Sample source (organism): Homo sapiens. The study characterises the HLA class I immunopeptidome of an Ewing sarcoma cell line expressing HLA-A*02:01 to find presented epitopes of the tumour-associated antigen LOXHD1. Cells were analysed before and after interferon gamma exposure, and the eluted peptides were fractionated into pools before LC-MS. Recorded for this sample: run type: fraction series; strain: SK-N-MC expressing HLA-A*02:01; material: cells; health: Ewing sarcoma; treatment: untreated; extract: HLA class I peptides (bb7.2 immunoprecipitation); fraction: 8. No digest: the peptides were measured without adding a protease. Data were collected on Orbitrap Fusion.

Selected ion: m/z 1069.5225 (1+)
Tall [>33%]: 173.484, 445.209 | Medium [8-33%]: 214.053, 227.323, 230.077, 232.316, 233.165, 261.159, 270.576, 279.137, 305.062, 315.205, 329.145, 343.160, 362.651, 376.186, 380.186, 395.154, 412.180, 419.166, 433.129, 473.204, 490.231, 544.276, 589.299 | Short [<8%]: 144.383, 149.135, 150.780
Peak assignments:
y2 +M[+15.9949]L: 279.137
y3 +T: 380.186
b2 +FL: 261.159
b3 +D: 376.186
b4 +N: 490.231
b5 +V: 589.299
b4-NH3: 473.204
a2: 233.165
DNV internal: 329.145
LDN internal: 343.160
Putative IDs:
  FLDNVTTM[+15.9949]L (0.99)
Calculated mass: 1068.5161 Da; Mass error: -0.9 ppm; Bond coverage: 6 of 8; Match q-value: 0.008; Observed mass: 1068.515 Da; Residues the ladder does not order: F1-L2, M8-L9